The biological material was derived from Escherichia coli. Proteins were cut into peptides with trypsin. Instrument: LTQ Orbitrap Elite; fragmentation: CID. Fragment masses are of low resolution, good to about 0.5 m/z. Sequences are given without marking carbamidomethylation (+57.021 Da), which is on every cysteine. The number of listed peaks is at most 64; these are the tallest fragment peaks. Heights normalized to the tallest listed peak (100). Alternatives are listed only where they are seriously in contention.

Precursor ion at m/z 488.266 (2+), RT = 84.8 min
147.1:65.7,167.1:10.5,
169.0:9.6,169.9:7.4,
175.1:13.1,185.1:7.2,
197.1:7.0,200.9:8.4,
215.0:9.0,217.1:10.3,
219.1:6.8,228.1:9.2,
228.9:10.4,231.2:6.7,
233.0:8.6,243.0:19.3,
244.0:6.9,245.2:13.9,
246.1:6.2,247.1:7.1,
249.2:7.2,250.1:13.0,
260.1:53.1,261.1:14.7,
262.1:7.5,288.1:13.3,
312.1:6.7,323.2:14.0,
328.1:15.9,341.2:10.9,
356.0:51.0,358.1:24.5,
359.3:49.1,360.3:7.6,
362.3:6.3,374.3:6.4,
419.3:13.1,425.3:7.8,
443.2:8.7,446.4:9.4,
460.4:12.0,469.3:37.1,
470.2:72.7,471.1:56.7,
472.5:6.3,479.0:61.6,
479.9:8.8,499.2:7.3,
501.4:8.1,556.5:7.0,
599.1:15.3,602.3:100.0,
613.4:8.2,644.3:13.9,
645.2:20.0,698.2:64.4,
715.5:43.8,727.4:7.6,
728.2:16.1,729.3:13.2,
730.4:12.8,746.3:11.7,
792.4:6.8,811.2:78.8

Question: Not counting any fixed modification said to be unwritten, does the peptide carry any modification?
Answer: No modifications to list.

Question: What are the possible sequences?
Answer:
1. EMLDQVLK: almost certain

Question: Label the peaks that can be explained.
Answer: y1 147.1 | a2 233.0 | b2-H2O 243.0 | y2 260.1 | y3-H2O 341.2 | y3 359.3 | y3 13C 360.3 | b3 374.3 | precursor-H2O++ 479.0 | b5-H2O 599.1 | y5 602.3 | y6 715.5

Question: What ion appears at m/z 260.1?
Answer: The peak at m/z 260.1 is the ion y2, which here means the last 2 residues (LK), charge 1+.

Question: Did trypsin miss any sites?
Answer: No, none.

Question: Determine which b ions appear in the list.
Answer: b3.